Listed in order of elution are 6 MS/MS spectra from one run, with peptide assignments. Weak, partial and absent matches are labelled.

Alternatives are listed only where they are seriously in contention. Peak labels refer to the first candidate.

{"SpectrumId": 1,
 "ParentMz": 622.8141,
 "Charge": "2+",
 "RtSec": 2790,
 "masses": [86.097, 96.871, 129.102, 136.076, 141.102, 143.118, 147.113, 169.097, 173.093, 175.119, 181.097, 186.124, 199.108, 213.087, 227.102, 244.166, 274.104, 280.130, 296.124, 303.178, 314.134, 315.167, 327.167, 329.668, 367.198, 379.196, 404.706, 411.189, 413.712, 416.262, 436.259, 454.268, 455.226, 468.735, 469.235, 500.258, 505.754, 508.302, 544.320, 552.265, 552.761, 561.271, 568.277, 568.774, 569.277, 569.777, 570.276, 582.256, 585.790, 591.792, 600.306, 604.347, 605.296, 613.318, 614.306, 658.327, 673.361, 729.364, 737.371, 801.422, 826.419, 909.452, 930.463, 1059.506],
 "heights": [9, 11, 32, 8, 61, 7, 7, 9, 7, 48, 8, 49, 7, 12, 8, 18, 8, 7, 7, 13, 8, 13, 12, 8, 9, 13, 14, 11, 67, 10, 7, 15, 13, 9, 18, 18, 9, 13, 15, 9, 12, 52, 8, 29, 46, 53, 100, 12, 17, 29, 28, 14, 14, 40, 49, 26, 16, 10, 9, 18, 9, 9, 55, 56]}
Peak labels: y1 +R = 175.12 | y2 +Q = 303.18 | y3 +L = 416.26 | y4 +Q = 544.32 | y5 +E = 673.36 | y6 +Q = 801.42 | y7 +E = 930.46 | y8 +E = 1059.51 | b2 +K[+57.0215]E = 315.17 | precursor-NH3^2+ = 614.31 | immonium L/I = 86.10
First choice: K[+57.0215]EEQEQLQR [0.75]; alternatively [+57.0215]-KEEQEQLQR [0.15]
These differ only in where the modification sits.

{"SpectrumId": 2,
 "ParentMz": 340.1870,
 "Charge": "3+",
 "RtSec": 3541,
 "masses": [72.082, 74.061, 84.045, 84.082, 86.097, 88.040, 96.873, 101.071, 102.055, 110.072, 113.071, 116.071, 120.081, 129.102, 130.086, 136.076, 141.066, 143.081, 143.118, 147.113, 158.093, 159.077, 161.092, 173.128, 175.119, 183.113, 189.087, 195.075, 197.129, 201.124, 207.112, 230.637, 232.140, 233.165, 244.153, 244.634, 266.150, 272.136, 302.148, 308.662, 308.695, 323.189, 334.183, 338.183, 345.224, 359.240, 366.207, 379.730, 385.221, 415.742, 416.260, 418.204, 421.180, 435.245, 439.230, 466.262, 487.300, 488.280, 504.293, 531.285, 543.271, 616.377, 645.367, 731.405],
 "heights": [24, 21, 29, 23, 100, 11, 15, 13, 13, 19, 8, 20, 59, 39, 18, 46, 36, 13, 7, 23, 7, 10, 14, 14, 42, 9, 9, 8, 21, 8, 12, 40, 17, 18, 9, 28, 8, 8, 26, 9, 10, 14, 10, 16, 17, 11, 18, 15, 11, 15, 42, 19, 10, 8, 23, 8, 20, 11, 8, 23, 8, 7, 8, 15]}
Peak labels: none
First choice: unknown

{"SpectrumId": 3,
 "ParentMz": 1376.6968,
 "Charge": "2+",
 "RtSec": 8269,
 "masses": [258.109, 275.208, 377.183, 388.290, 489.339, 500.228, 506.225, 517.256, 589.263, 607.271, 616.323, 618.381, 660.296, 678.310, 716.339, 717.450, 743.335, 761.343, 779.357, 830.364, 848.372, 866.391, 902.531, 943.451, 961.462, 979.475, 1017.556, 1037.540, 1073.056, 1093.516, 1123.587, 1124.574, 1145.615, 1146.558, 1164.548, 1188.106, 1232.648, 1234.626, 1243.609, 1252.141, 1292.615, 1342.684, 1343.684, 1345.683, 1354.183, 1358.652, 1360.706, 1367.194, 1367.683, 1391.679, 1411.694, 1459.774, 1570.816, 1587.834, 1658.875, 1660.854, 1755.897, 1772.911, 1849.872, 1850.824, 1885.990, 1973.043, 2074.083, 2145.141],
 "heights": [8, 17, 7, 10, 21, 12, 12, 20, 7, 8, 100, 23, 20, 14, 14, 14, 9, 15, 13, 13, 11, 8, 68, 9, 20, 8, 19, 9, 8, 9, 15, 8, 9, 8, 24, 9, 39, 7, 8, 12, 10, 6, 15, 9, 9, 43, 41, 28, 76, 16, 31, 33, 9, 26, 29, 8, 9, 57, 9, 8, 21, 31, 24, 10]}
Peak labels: y2 +KK = 275.21 | y3 +L = 388.29 | y4 +T = 489.34 | y5 +E = 618.38 | y6 +V = 717.45 | y8 +GQ = 902.53 | y9 +D = 1017.56 | y10 +Q = 1145.62 | y11 +S = 1232.65 | y12 +Q = 1360.71 | y13 +V = 1459.77 | y14 +Q = 1587.83 | y15 +A = 1658.88 | y16 +N = 1772.91 | y17 +L = 1885.99 | y18 +S = 1973.04 | y19 +T = 2074.08 | y19^2+ = 1037.54 | y20^2+ +A = 1073.06 | y21^2+ +T = 1123.59 | y22^2+ +E = 1188.11 | y23^2+ +Q = 1252.14 | b3 +TFQ = 377.18 | b4 +E = 506.23 | b5 +T = 607.27 | b6 +A = 678.31 | b7 +T = 779.36 | b8 +S = 866.39 | b9 +L = 979.48 | b10 +N = 1093.52 | b11 +A = 1164.55 | b12 +Q = 1292.62 | b13 +V = 1391.68 | b17 = 1849.87 | y12-H2O = 1342.68 | y12-NH3 = 1343.68 | y14-NH3 = 1570.82 | y16-NH3 = 1755.90 | y23-NH3^2+ = 1243.61 | b5-H2O = 589.26 | b6-H2O = 660.30 | b7-H2O = 761.34 | b8-H2O = 848.37 | b9-H2O = 961.46 | precursor-H2O^2+ = 1367.19 | precursor-NH3^2+ = 1367.68 | int QE = 258.11
First choice: TFQETATSLNAQVQSQDGQVETLKK selected as M+1 [0.99]
Share of listed intensity explained: 74%
Bond coverage: 21 of 24
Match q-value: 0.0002

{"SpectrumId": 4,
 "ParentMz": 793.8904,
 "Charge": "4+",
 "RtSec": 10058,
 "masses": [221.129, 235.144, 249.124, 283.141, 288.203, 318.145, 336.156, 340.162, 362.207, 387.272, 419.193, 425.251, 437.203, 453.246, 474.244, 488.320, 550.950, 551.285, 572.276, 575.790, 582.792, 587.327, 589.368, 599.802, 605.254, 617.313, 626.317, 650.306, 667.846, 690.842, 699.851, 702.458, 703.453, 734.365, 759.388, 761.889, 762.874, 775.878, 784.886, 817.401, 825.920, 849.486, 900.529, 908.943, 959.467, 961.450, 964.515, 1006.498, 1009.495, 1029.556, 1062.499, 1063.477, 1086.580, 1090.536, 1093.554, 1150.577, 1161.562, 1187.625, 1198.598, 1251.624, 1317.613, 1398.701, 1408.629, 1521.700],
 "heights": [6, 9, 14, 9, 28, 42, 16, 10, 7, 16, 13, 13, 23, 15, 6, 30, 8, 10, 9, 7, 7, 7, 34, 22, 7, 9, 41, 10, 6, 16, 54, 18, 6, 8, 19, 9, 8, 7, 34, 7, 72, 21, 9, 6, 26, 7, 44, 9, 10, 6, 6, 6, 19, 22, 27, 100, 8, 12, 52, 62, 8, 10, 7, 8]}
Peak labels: y7 = 759.39 | y10^2+ +ENV = 551.29 | y11 +P = 1198.60 | y11^2+ = 599.80 | y16^2+ = 825.92 | y16^3+ = 550.95 | b8 = 961.45 | b9 +T = 1062.50 | b10 +V = 1161.56 | b12 +SC[+57.0215] = 1408.63 | b13 +I = 1521.70 | y16-NH3^2+ = 817.40 | b10-H2O^2+ = 572.28 | int PNA = 283.14 | int PNAG = 340.16 | int PNAGL = 453.25
First choice: YLSEHSPFTVSC[+57.0215]IPNAGLPENVGGVAHYR selected as M+1 [0.90]
Share of listed intensity explained: 23%
Bond coverage: 8 of 28
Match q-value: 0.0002

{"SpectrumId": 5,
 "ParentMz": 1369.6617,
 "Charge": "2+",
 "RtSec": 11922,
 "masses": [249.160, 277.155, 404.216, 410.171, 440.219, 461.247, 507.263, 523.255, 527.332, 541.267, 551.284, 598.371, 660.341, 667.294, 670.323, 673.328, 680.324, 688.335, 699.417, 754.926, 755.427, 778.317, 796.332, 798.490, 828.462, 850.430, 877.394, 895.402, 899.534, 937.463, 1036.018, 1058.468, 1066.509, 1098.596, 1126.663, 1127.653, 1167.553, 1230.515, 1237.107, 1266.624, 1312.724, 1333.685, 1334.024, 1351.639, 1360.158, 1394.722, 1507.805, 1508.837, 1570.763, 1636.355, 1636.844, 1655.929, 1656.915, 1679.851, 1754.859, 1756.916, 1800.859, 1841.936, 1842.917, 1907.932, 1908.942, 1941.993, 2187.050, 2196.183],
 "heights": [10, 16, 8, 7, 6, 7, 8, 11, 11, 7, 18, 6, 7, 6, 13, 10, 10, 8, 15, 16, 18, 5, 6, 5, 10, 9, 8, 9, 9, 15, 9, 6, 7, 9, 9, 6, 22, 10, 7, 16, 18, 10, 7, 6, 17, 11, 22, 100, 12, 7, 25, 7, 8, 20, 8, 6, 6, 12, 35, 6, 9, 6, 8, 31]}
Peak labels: y3 +QEK = 404.22 | y4 +F = 551.28 | y5 +E = 680.32 | y7 +GL = 850.43 | y8 +S = 937.46 | y9 +E = 1066.51 | y10 +T = 1167.55 | y11 +V = 1266.62 | y12 +K = 1394.72 | y13 +L = 1507.81 | y15 +GD = 1679.85 | y16 +Y = 1842.92 | y17 +V = 1941.99 | y18^2+ +E = 1036.02 | y22^2+ = 1237.11 | b6 = 667.29 | b7 +E = 796.33 | b8 +V = 895.40 | b9 +Y = 1058.47 | b11 +GD = 1230.52 | b14 +LKV = 1570.76 | b16 +TE = 1800.86 | b20 = 2187.05 | b8-H2O = 877.39 | precursor-H2O^2+ = 1360.16
First choice: YTSSLDEVYGDLKVTESGLEFQEK selected as M+1 [0.99]
Share of listed intensity explained: 38%
Bond coverage: 15 of 23
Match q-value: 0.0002

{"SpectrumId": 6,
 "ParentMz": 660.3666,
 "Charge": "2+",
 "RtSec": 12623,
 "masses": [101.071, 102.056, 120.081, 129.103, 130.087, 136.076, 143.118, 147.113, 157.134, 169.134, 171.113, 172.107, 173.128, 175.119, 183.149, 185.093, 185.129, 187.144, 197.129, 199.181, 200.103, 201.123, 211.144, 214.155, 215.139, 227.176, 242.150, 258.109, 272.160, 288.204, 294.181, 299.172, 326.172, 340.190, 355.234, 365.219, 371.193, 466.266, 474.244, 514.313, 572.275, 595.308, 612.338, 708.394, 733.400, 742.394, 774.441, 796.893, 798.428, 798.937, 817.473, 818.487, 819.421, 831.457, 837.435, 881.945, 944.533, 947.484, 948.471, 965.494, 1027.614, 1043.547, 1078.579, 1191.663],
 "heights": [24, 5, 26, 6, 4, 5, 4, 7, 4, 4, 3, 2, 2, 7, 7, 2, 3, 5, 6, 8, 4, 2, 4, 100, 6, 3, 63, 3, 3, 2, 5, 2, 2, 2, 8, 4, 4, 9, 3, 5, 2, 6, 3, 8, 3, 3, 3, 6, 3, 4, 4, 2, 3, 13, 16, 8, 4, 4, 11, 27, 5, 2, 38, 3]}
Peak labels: y1 +K = 147.11 | y2 +F = 294.18 | y3 +A = 365.22 | y4 +T = 466.27 | y5 +E = 595.31 | y6 +L = 708.39 | y7 +E = 837.44 | y8 +Q = 965.49 | y9 +I = 1078.58 | y10 +L = 1191.66 | b2 +[+57.0215]-AL = 242.15 | b3 +I = 355.23 | b5 +QE = 612.34 | y1-H2O = 129.10 | y1-NH3 = 130.09 | y7-H2O = 819.42 | y8-H2O = 947.48 | y8-NH3 = 948.47 | y8-H2O^2+ = 474.24 | a1 = 101.07 | a2 = 214.16 | int LI-CO = 199.18 | int LI = 227.18 | int QE = 258.11 | int IQE = 371.19 | immonium E = 102.06 | immonium F = 120.08
First choice: [+57.0215]-ALIQELETAFK [0.80]

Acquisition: Sample details: organism: Synechococcus; treatment: cyanophage infection. The proteins underwent trypsin digestion. Run on Q Exactive, fragmented with HCD.